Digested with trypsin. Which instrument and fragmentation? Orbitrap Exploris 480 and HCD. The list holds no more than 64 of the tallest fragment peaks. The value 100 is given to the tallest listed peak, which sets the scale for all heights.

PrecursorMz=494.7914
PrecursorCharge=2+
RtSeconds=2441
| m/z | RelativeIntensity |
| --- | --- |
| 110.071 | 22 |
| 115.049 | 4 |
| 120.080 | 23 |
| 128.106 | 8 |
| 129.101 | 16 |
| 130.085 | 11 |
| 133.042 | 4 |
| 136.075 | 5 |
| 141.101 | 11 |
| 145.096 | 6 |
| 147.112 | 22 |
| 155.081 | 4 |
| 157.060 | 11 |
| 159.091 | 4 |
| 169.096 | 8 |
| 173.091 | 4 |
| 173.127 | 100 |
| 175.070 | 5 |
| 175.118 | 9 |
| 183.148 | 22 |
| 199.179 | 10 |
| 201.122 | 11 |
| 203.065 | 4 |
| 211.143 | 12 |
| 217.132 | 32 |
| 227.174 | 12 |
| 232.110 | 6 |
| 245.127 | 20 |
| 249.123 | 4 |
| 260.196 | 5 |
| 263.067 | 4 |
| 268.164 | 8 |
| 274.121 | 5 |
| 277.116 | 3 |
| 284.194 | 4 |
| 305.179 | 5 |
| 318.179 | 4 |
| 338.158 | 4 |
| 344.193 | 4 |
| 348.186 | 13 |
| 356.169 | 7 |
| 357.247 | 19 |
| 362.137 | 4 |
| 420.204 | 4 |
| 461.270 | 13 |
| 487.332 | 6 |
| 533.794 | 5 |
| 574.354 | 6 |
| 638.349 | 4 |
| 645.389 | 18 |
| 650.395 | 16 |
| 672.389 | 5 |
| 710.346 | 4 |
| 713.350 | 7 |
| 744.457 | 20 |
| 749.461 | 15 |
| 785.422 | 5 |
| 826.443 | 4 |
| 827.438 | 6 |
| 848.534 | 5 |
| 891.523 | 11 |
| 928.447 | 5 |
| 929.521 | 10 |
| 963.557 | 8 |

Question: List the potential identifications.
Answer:
1. PFVAILGGSK: confident

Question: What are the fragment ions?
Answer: 147.112 = y1 | 348.186 = y4 | 461.270 = y5 | 574.354 = y6 | 645.389 = y7 | 744.457 = y8 | 891.523 = y9 | 245.127 = b2 | 344.193 = b3 | 129.101 = y1-H2O | 130.085 = y1-NH3 | 217.132 = a2 | 284.194 = internal VAI | 318.179 = internal FVA | 120.080 = imm F

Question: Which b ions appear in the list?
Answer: b2 and b3.